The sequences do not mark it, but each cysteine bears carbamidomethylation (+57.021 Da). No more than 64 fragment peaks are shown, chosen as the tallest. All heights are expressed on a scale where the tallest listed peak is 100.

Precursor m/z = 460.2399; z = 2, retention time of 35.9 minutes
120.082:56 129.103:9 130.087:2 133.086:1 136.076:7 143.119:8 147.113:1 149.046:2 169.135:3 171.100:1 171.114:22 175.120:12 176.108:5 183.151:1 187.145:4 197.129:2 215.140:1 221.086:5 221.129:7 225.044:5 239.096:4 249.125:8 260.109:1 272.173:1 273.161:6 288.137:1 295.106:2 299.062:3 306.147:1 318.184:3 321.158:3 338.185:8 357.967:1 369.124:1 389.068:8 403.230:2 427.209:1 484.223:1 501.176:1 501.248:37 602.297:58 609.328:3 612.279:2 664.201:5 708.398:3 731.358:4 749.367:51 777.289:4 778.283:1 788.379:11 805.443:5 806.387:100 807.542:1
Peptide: IGFTYYR (very high)
Chemical formula: C45H62N10O11
Precursor error: +5.8 ppm
Explained intensity: 80%
Protein match: Rho-associated protein kinase 2 (ROCK2, O75116)
Residues: 411-417
Species: Homo sapiens
Neutral mass: 918.465 Da
Order not fixed by the main ion series: none
Peaks accounted for:
120.08,immonium F
136.08,immonium Y
143.12,a2
171.11,b2
175.12,y1
221.13,int(FT-CO)
249.13,int(FT)
288.14,int(GFT-H2O)
306.15,int(GFT)
318.18,b3
321.16,y2-NH3
338.19,y2
484.22,y3-NH3
501.25,y3
602.30,y4
731.36,y5-H2O
749.37,y5
788.38,y6-H2O
806.39,y6

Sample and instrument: Sample source (organism): Homo sapiens. The peptide ions were fragmented by HCD.